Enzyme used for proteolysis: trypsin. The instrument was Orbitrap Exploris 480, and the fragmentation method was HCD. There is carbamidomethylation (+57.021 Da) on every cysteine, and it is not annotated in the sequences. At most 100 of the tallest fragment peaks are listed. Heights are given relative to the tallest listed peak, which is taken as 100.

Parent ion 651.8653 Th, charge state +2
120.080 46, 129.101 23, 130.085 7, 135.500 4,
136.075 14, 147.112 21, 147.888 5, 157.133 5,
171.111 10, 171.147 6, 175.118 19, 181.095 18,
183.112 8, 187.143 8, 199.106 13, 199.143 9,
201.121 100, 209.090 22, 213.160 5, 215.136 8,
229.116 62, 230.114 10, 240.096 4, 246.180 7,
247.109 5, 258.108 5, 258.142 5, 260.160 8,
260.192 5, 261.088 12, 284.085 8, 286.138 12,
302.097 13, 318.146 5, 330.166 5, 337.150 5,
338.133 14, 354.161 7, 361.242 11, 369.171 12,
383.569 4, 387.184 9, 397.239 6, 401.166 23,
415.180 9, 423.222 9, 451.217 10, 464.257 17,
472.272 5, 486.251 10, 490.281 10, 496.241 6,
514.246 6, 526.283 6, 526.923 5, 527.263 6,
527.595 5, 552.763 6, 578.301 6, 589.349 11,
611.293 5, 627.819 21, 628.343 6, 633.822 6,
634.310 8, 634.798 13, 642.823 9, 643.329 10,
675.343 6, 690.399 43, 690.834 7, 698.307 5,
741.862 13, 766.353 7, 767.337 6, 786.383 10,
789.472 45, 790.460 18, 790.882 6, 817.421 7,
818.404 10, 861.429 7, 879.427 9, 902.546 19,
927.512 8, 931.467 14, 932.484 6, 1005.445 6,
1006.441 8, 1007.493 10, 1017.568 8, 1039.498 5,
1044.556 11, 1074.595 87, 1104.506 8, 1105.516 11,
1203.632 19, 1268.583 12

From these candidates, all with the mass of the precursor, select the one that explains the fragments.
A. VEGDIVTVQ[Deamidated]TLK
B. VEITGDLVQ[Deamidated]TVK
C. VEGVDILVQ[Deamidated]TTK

The answer is A.

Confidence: 99%
Interpreted peaks: a2 at 201.121, y10 at 1074.595, b2 at 229.116, y7 at 789.472, y6 at 690.399, y1-H2O at 129.101, b4 at 401.166, y1 at 147.112, y8 at 902.546, y11 at 1203.632, int EGD at 302.097, b3 at 286.138, y3 at 361.242, y5 at 589.349, a5 at 486.251, y4 at 490.281, int EGDI at 415.180, int TL at 215.136, int EGD-H2O at 284.085, int TL-CO at 187.143, y9 at 1017.568, y1-NH3 at 130.085, b5 at 514.246, b5-H2O at 496.241, y2 at 260.192, y4-H2O at 472.272, int TVQ[Deamidated] at 330.166, a3 at 258.142